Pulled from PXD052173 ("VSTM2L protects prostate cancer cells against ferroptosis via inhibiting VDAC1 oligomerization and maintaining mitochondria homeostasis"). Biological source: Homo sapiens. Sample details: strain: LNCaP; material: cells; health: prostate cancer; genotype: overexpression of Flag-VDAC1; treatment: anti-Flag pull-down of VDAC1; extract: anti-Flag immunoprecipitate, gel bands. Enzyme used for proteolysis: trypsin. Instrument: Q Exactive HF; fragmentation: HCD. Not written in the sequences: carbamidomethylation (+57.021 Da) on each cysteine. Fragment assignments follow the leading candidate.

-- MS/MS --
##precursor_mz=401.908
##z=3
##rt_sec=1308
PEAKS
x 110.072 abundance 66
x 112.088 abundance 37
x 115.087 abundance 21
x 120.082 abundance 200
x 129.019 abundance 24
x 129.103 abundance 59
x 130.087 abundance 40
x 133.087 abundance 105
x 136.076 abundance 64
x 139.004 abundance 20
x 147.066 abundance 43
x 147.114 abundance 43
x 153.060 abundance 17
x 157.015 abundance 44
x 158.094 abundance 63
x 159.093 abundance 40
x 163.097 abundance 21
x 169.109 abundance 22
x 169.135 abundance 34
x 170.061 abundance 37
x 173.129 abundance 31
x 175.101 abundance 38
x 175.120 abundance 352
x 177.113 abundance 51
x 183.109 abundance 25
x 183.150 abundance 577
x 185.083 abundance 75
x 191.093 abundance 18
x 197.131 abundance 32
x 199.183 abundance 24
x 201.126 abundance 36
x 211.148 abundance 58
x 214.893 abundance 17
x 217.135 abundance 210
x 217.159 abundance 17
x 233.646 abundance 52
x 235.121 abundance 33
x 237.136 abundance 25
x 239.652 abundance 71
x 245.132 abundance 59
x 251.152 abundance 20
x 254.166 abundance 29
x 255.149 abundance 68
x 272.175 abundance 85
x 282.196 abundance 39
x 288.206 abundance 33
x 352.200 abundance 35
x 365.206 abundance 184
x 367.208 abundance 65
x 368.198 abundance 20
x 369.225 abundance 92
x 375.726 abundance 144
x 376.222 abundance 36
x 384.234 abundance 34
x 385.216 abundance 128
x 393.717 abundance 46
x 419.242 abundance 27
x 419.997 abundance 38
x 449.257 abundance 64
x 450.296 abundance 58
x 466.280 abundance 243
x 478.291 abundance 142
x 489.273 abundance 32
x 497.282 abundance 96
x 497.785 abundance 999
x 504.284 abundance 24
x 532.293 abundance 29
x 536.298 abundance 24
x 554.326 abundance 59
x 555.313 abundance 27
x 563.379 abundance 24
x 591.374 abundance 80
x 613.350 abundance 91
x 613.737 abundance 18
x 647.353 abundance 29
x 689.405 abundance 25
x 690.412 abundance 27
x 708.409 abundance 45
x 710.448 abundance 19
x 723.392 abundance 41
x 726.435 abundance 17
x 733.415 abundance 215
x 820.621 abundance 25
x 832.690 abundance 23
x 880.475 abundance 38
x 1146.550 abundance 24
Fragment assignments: y1 +R at 175.12, y2 +P at 272.18, y3 +P at 369.23, y4 +P at 466.28, y4^2+ at 233.65, y5 +F at 613.35, y6 +L at 726.44, b3 +RAH at 365.21, b3^2+ at 183.11, b4 +L at 478.29, b4^2+ at 239.65, b5 +L at 591.37, y1-NH3 at 158.09, y2-H2O at 254.17, y2-NH3 at 255.15, y3-NH3 at 352.20, y4-NH3 at 449.26, a4 at 450.30, a5 at 563.38, imm. H at 110.07, imm. R-NH3 at 112.09, imm. F at 120.08
Sequence: RAHLLFPPPR
How sure: 99%
Other candidates: none found
Elemental formula: C57H90N18O11; Matched intensity: 32%; Cleavages seen: 7 of 9; Measured neutral mass: 1202.702 Da; Residues whose order the peaks leave open: R1-H3